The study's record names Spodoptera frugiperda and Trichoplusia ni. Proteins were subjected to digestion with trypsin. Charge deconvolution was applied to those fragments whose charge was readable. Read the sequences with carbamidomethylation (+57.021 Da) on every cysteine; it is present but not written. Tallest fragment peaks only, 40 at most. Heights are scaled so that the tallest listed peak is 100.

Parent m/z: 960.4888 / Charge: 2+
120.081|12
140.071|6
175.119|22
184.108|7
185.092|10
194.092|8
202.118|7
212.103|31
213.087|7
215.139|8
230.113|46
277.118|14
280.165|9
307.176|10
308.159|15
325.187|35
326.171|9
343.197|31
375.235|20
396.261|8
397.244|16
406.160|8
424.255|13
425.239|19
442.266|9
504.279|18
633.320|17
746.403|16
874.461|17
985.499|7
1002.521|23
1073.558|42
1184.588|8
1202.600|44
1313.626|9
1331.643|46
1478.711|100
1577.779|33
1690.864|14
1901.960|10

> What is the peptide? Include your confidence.
* QTLVFEEAQQLEESIR	0.99

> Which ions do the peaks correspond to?
120.081 imm F | 175.119 y1 | 202.118 a2 | 212.103 b2-H2O | 213.087 b2-NH3 | 215.139 internal TL | 230.113 b2 | 277.118 internal FE | 325.187 b3-H2O | 326.171 b3-NH3 | 343.197 b3 | 375.235 y3 | 406.160 internal FEE | 424.255 b4-H2O | 425.239 b4-NH3 | 442.266 b4 | 504.279 y4 | 633.320 y5 | 746.403 y6 | 874.461 y7 | 985.499 y8-NH3 | 1002.521 y8 | 1073.558 y9 | 1184.588 y10-H2O | 1202.600 y10 | 1313.626 y11-H2O | 1331.643 y11 | 1478.711 y12 | 1577.779 y13 | 1690.864 y14

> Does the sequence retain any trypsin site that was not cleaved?
Zero missed sites.